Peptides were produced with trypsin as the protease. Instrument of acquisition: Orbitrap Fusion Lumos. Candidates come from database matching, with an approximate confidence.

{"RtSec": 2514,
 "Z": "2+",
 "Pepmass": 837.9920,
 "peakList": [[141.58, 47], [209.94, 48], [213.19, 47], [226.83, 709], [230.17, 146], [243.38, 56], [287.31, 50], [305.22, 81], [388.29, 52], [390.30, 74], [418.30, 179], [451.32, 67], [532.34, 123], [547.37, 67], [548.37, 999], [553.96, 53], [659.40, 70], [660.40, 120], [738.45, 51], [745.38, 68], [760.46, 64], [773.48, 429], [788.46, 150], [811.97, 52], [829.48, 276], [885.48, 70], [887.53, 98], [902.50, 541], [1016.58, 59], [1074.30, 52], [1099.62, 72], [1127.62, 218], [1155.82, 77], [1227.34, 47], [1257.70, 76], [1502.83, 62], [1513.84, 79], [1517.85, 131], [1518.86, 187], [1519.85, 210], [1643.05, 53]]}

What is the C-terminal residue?
K (lysine).

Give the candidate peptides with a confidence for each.
[+304.2071]-LNQQNPQPK[+304.2071], probability 99%

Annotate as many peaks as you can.
451.32 -> y1+, 548.37 -> y2+, 773.48 -> y4+, 887.53 -> y5+, 418.30 -> b1+, 532.34 -> b2+, 660.40 -> b3+, 788.46 -> b4+, 902.50 -> b5+, 1127.62 -> b7+, 659.40 -> y3-NH3+, 885.48 -> b5-NH3+, 390.30 -> a1+, 1099.62 -> a7+, 829.48 -> p-NH3++, 305.22 -> tag ion

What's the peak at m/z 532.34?
Ion b2+ is the peak at m/z 532.34: the first 2 residues (LN), charge 1+.